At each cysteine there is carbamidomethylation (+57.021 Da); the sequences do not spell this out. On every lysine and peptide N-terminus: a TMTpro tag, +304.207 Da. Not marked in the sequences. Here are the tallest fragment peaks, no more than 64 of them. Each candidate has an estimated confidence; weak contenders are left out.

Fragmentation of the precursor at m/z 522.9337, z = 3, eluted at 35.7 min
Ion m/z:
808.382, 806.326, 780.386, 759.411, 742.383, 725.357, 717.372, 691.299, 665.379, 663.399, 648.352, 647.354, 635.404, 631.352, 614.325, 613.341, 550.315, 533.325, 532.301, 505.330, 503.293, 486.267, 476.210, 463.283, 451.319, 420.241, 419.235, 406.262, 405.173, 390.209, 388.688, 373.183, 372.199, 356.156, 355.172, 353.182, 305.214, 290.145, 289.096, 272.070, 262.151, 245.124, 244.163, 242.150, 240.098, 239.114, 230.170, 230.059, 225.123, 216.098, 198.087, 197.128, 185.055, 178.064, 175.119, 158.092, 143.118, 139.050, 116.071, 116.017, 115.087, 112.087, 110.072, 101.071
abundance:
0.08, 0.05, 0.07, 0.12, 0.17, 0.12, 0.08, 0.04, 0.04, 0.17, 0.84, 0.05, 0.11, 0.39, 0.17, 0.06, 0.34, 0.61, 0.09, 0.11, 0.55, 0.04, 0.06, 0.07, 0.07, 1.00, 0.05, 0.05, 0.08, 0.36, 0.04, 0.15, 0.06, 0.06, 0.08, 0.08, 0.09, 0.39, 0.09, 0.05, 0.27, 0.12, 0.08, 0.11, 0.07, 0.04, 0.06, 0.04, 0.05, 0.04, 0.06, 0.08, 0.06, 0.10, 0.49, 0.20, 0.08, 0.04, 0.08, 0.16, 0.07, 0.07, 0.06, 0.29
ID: DLDCQQLQSR - 0.99
Mods: only the fixed ones | Molecular formula: C57[13C]7H108N18[15N]2O23S | Calculated mass: 1565.7792 Da | Error: +0.0 ppm | Share of listed intensity explained: 67% | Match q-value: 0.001 | Protein: Early endosome antigen 1 (EEA1, Q15075) | Residues: 343-352 | Taxon: Homo sapiens | Neutral mass: 1565.779 Da
Peaks accounted for: 101.071 Q immonium, 112.087 R-NH3 immonium, 158.092 y(1)-NH3, 175.119 y(1), 198.087 int. QS-H2O, 216.098 int. QS, 242.150 int. QL, 245.124 y(2)-NH3, 262.151 y(2), 289.096 int. CQ, 305.214 cleaved tag, 372.199 y(3)-H2O, 373.183 y(3)-NH3, 390.209 y(3), 420.241 b(1), 486.267 y(4)-NH3, 503.293 y(4), 505.330 a(2), 533.325 b(2), 613.341 y(5)-H2O, 614.325 y(5)-NH3, 631.352 y(5), 648.352 b(3), 742.383 y(6)-NH3, 759.411 y(6), 780.386 a(4), 808.382 b(4)

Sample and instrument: Sample species: Homo sapiens. The proteins were cleaved with trypsin. MS/MS on Q Exactive, fragmentation by HCD.